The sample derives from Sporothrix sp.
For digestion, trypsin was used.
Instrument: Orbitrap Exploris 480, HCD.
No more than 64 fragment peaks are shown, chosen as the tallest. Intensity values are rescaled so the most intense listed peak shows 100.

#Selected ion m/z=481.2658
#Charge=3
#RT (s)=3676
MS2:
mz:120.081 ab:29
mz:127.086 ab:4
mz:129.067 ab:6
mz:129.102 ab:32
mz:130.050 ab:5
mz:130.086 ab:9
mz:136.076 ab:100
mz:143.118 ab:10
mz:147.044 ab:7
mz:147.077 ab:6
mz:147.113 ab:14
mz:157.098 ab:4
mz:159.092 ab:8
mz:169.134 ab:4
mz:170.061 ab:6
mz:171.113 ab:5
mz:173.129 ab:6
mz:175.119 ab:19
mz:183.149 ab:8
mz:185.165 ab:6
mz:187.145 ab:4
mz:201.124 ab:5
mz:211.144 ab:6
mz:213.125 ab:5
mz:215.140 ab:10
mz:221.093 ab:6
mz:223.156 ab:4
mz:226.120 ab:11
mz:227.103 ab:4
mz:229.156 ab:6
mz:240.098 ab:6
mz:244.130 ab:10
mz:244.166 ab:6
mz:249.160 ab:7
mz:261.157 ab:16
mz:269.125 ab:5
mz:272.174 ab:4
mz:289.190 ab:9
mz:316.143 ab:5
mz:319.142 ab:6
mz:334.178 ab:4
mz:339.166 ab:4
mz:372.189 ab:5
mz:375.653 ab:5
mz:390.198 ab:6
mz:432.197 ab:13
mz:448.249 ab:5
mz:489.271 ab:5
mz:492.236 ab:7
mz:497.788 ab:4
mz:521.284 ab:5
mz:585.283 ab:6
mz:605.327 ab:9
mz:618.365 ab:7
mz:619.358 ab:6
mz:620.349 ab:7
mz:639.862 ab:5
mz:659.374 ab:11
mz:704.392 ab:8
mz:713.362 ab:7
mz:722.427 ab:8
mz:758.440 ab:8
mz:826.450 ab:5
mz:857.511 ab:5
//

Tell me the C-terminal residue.
Lysine, K.

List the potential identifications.
YGLNHVVGLVENK
Confidence: high

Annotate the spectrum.
mz,ion
147.113,y1
261.157,y2
390.198,y3
489.271,y4
659.374,y6
758.440,y7
857.511,y8
497.788,y9++
639.862,y12++
221.093,b2
334.178,b3
585.283,b5
129.102,y1-H2O
130.086,y1-NH3
244.130,y2-NH3
372.189,y3-H2O
136.076,Y immonium

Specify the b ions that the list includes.
b2, b3 and b5.